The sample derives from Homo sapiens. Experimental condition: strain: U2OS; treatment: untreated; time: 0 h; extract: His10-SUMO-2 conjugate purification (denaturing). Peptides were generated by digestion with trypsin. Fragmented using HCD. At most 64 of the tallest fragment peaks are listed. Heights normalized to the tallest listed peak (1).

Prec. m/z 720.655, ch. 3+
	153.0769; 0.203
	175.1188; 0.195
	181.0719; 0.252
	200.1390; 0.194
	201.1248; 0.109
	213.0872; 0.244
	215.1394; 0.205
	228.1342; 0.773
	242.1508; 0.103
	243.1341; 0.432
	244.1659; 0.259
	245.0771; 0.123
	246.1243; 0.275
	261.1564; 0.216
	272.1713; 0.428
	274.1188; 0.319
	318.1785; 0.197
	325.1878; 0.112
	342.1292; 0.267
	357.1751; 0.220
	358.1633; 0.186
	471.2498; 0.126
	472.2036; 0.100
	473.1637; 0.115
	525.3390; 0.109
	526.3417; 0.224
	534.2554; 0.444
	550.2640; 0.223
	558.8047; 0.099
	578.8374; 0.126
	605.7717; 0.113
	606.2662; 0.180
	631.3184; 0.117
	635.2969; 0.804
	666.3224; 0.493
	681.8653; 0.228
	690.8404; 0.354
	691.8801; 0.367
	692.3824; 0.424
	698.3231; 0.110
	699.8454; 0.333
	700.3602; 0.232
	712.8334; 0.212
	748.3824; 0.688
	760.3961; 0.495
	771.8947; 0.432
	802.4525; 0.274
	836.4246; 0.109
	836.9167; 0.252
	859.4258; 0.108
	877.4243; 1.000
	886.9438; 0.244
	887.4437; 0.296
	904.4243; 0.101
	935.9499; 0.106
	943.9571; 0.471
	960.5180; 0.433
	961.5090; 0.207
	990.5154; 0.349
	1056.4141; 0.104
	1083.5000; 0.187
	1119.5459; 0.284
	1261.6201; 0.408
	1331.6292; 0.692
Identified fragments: 200.1390: a2, 228.1342: b2, 261.1564: y2, 318.1785: y3, 342.1292: int. PDE, 357.1751: b3, 358.1633: int. IED, 472.2036: b4, 534.2554: y5, 635.2969: y6, 666.3224: y12(2+), 748.3824: y7, 859.4258: y8-H2O, 877.4243: y8, 990.5154: y9, 1119.5459: y10, 1331.6292: y12
Peptide call: [Carbamyl]-AIEDEGGNPDEIEITSEGNK (99%)
Mods: carbamylation on the N-terminus
Explained intensity: 39%
Backbone bonds with an ion: 12 of 19
Protein's organism: Homo sapiens